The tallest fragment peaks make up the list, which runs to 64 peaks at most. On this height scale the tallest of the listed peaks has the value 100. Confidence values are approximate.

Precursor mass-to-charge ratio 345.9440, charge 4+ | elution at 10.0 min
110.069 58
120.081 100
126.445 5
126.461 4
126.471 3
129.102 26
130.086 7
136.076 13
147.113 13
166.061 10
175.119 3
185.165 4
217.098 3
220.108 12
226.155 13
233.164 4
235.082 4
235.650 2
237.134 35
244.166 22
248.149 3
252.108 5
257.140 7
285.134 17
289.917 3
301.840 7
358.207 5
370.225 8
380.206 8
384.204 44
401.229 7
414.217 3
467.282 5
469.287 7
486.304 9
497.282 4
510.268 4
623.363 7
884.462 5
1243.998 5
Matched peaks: 120.081 (immonium F); 110.069 (immonium H); 384.204 (b3+); 237.134 (b2+); 129.102 (y1-H2O+); 244.166 (y2+); 285.134 (int. HF); 147.113 (y1+); 226.155 (y2-H2O+); 486.304 (y4+); 380.206 (int. NHK); 623.363 (y5+); 130.086 (y1-NH3+); 257.140 (int. HF-CO); 252.108 (int. NH); 358.207 (y3+); 497.282 (b4+)
Ranking:
#1 VHFIFNHKNPK, probability 99%
Chemical formula: C66H97N19O14 | Calculated mass: 1379.7462 Da | Share of listed intensity explained: 75% | Bond coverage: 8 of 10 | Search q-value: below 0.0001 | Protein match: Calcium-binding protein cnx1 (SMACR_04852, A0A8S8ZU24) | Residues: 192-202 | Measured neutral mass: 1379.747 Da | Order not fixed by the main ion series: V1-H2, F5-N6

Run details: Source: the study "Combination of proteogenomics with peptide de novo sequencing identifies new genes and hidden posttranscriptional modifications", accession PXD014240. Derived from Sordaria macrospora. Mycelium ground in liquid nitrogen, buffer extraction, ethanol precipitation, trypsin or GluC digestion; fractionated peptides on Ultimate 3000 nanoLC with Q Exactive HF, or unfractionated on Orbitrap Fusion Lumos for label-free quantification and PRM; PEAKS searches. Sample details: strain: R19027 (wild type); genotype: wild type; genome: PRJNA391581; material: mycelium; time: 7 days; medium: BMM liquid medium; method: trypsin digestion, pH 8. Enzymatic digestion was performed using trypsin.